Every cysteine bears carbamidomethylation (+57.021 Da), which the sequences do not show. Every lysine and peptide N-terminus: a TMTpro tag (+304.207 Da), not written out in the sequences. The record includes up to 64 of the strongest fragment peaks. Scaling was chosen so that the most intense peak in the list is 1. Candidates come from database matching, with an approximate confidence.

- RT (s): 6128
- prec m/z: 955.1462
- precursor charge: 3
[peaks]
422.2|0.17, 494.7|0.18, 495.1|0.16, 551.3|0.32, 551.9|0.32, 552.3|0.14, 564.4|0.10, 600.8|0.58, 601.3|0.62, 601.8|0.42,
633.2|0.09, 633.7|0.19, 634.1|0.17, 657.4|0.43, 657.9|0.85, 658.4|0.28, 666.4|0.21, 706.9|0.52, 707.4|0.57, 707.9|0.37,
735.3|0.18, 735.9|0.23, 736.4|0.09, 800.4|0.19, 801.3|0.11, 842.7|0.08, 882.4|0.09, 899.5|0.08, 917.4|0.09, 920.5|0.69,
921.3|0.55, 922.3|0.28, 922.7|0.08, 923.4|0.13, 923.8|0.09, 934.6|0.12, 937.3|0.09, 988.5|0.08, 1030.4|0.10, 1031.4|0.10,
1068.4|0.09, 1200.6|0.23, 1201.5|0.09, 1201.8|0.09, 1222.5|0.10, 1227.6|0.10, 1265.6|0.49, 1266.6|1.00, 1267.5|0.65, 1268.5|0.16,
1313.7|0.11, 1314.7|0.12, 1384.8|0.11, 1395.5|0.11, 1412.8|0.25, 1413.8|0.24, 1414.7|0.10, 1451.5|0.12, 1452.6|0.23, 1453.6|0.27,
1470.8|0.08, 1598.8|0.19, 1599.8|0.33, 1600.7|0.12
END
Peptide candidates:
- DGDPLDALVLVGEPTFPGCAISCR - 90%
Modified residues: only the fixed ones
Theoretical neutral mass: 2862.4217 Da
Intensity explained: 30%
Backbone bonds with an ion: 11 of 23
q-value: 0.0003
Precursor neutral mass: 2862.417 Da
Interpreted peaks: {"920.5": "y8", "706.9": "b11^2+", "1265.6": "y11", "657.4": "b10^2+", "1412.8": "b11", "1413.8": "b11 isotope", "735.9": "b12^2+", "1200.6": "b9", "800.4": "b13^2+", "1598.8": "b13", "422.2": "y3", "1451.5": "y13", "1384.8": "a11", "1313.7": "b10", "564.4": "a3", "1222.5": "y23^2+", "1201.5": "b9 isotope", "882.4": "y16^2+", "917.4": "b6", "633.2": "y11^2+", "988.5": "b7"}

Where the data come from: Biological source: Streptomyces formicae. Experimental condition: material: whole-cell biomass; medium: SFM agar; time: 5 days growth. Protease: trypsin. Mass spectrometer: Orbitrap Eclipse. Fragmentation method: CID. The fragment scans are low resolution (about ±0.5 m/z).